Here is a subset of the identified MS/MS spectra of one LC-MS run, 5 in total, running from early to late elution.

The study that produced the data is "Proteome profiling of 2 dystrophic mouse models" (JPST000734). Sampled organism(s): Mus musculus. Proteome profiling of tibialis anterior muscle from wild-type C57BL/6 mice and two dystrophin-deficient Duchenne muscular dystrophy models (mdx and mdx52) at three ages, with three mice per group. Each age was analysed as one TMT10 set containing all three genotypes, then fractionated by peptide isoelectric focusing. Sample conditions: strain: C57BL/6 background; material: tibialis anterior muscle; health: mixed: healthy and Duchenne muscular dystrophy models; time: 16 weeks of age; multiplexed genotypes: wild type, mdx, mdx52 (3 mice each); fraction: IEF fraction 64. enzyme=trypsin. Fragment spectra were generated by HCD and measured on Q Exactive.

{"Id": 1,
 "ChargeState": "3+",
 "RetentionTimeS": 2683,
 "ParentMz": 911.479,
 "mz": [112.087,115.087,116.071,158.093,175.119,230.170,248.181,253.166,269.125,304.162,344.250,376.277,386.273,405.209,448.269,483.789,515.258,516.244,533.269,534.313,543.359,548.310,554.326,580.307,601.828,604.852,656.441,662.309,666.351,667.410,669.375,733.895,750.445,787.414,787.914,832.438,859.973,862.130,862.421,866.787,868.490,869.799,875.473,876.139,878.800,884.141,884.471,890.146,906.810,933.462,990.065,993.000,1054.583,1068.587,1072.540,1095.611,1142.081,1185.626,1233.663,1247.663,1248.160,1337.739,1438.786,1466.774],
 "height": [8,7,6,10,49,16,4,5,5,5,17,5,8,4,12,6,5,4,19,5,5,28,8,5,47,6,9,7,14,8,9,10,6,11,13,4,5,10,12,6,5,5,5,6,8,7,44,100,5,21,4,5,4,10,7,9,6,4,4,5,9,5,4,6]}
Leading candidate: [+229.1629]-RANLM[+15.9949]QAEIEELRASLEQTER
Conf.: 0.99
Taxon: Mus musculus
Fragment assignments: 112.09 [imm. R-NH3]; 158.09 [y1-NH3]; 175.12 [y1]; 230.17 [cleaved tag]; 304.16 [y2]; 386.27 [b1]; 405.21 [y3]; 515.26 [y4-H2O]; 516.24 [y4-NH3]; 533.27 [y4]; 543.36 [a3]; 554.33 [b3-NH3]; 580.31 [b8²⁺]; 601.83 [y10²⁺]; 662.31 [y5]; 666.35 [y11²⁺]; 667.41 [b4-NH3]; 787.41 [y13²⁺]; 787.91 [y13²⁺ 13C]; 862.42 [y7]; 890.15 [precursor-CH4SO³⁺]; 933.46 [y8]; 1072.54 [y9-NH3]; 1095.61 [b8-CH4SO]; 1185.63 [y10-NH3]; 1337.74 [b10-CH4SO]; 1466.77 [b11-CH4SO]

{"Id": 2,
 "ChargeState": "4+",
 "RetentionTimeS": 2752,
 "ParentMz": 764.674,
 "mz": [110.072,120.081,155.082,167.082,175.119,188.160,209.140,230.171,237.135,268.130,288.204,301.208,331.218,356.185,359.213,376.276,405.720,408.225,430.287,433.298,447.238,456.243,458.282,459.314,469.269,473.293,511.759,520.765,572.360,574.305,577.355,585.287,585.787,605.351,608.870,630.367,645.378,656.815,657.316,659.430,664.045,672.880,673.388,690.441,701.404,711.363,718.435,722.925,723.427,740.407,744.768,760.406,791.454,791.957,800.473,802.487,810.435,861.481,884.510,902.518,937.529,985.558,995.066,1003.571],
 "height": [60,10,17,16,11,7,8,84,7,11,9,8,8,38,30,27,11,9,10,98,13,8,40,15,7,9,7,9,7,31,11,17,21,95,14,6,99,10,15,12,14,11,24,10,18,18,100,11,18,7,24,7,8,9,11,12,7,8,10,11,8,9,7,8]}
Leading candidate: [+229.1629]-EVFLPSTPGLGM[+15.9949]HVEVK[+229.1629]DPDGK[+229.1629]
Conf.: 0.98
Taxon: Mus musculus
Fragment assignments: 110.07 [imm. H]; 120.08 [imm. F]; 155.08 [int. PG]; 209.14 [int. HV-CO]; 230.17 [cleaved tag]; 237.14 [int. HV]; 331.22 [a1]; 359.21 [b1]; 376.28 [y1]; 430.29 [a2]; 433.30 [y2]; 458.28 [b2]; 473.29 [int. K[+229.1629]D]; 572.36 [int. VK[+229.1629]D]; 577.36 [a3]; 605.35 [b3]; 608.87 [y7²⁺]; 645.38 [y4]; 673.39 [y8²⁺]; 690.44 [a4]; 701.40 [int. EVK[+229.1629]D]; 718.44 [b4]; 722.93 [y9²⁺]; 723.43 [y9²⁺ 13C]; 760.41 [y5]; 791.45 [y10²⁺]; 791.96 [y10²⁺ 13C]; 884.51 [b6-H2O]; 902.52 [b6]; 985.56 [b7-H2O]; 1003.57 [b7]

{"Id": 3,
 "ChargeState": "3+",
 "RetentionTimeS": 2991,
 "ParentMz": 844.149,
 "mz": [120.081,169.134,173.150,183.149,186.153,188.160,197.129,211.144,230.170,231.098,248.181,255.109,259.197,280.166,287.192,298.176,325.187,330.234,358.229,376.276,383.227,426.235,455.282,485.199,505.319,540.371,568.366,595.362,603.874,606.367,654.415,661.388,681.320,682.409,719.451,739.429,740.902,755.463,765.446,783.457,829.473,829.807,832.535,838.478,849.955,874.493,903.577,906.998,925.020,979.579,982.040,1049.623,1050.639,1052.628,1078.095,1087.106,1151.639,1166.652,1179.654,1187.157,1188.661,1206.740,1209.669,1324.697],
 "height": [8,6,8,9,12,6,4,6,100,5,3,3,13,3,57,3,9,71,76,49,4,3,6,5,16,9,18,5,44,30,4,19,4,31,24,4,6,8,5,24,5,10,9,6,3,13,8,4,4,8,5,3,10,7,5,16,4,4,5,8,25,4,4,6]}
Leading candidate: [+229.1629]-GAPLNTPVTEDRFAILTEK[+229.1629]
Conf.: 0.99
Taxon: Mus musculus
Fragment assignments: 120.08 [imm. F]; 169.13 [int. PV-CO]; 183.15 [int. PL-CO]; 197.13 [int. PV]; 211.14 [int. PL]; 230.17 [cleaved tag]; 231.10 [int. TE]; 259.20 [a1]; 280.17 [int. TPV-H2O]; 287.19 [b1]; 298.18 [int. TPV]; 325.19 [int. PLN]; 330.23 [a2]; 358.23 [b2]; 376.28 [y1]; 426.24 [int. PLNT]; 455.28 [b3]; 505.32 [y2]; 540.37 [a4]; 568.37 [b4]; 595.36 [y8-NH3²⁺]; 603.87 [y8²⁺]; 606.37 [y3]; 654.42 [a5]; 661.39 [y9²⁺]; 682.41 [b5]; 719.45 [y4]; 740.90 [b12²⁺]; 755.46 [a6]; 765.45 [b6-H2O]; 783.46 [b6]; 832.54 [y5]; 838.48 [precursor-NH3³⁺]; 849.96 [b14²⁺]; 874.49 [y13²⁺]; 903.58 [y6]; 925.02 [y14²⁺]; 979.58 [b8]; 982.04 [y15²⁺]; 1050.64 [y7]; 1087.11 [y17²⁺]; 1206.74 [y8]; 1209.67 [b10]; 1324.70 [b11]

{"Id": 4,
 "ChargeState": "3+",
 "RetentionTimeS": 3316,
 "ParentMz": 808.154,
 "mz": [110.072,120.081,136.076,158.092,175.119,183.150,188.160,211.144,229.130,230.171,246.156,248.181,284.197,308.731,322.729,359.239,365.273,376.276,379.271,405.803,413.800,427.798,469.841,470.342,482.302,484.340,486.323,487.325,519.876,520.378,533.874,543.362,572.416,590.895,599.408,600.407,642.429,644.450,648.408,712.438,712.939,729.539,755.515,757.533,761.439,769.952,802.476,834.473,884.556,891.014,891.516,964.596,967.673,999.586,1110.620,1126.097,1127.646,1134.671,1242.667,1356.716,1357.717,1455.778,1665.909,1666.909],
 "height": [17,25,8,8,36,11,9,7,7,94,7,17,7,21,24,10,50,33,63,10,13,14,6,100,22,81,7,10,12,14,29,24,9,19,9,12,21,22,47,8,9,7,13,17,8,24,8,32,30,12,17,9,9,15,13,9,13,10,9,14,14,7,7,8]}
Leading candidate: [+229.1629]-GK[+229.1629]LPIVNDQDELVAIIAR
Conf.: 0.99
Taxon: Mus musculus
Fragment assignments: 158.09 [y1-NH3]; 175.12 [y1]; 183.15 [int. LP-CO]; 211.14 [int. LP]; 229.13 [y2-NH3]; 230.17 [cleaved tag]; 246.16 [y2]; 284.20 [int. LVA]; 322.73 [b2²⁺]; 359.24 [y3]; 379.27 [b3²⁺]; 427.80 [b4²⁺]; 484.34 [b5²⁺]; 533.87 [b6²⁺]; 543.36 [y5]; 590.90 [b7²⁺]; 642.43 [y6]; 644.45 [b2]; 648.41 [b8²⁺]; 712.44 [b9²⁺]; 712.94 [b9²⁺ 13C]; 729.54 [a3]; 755.52 [y7]; 757.53 [b3]; 761.44 [b10-NH3²⁺]; 769.95 [b10²⁺]; 802.48 [precursor-NH3³⁺]; 834.47 [b11²⁺]; 884.56 [y8]; 891.01 [b12²⁺]; 891.52 [b12²⁺ 13C]; 967.67 [b5]; 999.59 [y9]; 1110.62 [y10-NH3]; 1127.65 [y10]; 1242.67 [y11]; 1356.72 [y12]; 1357.72 [y12 13C]; 1455.78 [y13]; 1665.91 [y15]; 1666.91 [y15 13C]

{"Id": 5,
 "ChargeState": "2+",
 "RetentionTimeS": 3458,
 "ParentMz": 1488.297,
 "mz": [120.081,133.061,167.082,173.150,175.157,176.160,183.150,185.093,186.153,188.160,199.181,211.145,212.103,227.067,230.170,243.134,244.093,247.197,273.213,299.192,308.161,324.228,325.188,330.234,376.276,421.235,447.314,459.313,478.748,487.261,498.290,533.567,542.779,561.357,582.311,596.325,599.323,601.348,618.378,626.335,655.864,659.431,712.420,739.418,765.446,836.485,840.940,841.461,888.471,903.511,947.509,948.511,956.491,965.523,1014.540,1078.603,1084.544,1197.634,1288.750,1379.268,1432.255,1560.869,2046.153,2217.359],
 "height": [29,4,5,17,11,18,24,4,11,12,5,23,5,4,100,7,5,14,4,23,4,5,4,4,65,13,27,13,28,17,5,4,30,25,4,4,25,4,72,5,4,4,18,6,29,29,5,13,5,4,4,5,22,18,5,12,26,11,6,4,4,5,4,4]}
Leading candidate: [+229.1629]-M[+15.9949]QGTLEDQIIQANPLLEAFGNAK[+229.1629]
Conf.: 0.90
Taxon: Mus musculus
Fragment assignments: 120.08 [imm. F]; 230.17 [cleaved tag]; 324.23 [int. PLL]; 325.19 [int. NPL]; 376.28 [y1]; 447.31 [y2]; 498.29 [b3-CH4SO]; 561.36 [y3]; 601.35 [y4-NH3]; 618.38 [y4]; 712.42 [b5-CH4SO]; 765.45 [y5]; 836.49 [y6]; 841.46 [b6-CH4SO]; 947.51 [y7-H2O]; 948.51 [y7-H2O 13C]; 956.49 [b7-CH4SO]; 965.52 [y7]; 1078.60 [y8]; 1084.54 [b8-CH4SO]; 1197.63 [b9-CH4SO]; 1288.75 [y10]